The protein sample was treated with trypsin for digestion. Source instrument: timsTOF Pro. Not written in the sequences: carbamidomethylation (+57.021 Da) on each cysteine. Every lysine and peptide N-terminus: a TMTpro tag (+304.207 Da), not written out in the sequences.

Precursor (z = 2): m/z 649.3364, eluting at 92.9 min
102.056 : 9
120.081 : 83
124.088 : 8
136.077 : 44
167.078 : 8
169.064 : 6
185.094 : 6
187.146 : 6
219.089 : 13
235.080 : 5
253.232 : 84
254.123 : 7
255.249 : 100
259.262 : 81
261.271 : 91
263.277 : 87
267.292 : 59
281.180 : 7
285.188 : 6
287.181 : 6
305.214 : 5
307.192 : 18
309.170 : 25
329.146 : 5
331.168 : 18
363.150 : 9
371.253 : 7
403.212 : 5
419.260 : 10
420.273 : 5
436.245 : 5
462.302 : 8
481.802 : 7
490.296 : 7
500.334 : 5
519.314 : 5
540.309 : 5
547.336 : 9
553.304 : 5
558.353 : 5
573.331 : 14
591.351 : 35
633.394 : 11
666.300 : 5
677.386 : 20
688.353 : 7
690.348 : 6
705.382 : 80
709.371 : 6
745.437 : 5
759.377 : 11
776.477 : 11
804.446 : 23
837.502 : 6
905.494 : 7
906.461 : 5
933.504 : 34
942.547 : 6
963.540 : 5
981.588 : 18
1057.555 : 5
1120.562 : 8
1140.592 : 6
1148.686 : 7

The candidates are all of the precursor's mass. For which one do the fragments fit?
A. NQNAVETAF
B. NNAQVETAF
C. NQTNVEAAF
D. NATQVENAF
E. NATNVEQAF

NATNVEQAF, listed as E.

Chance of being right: 98%
Annotated peaks: 102.056: imm. E; 120.081: imm. F; 305.214: whole tag; 329.146: int EQA; 419.260: b1; 462.302: a2; 490.296: b2; 573.331: b3-H2O; 591.351: b3; 688.353: b4-NH3; 705.382: b4; 804.446: b5; 933.504: b6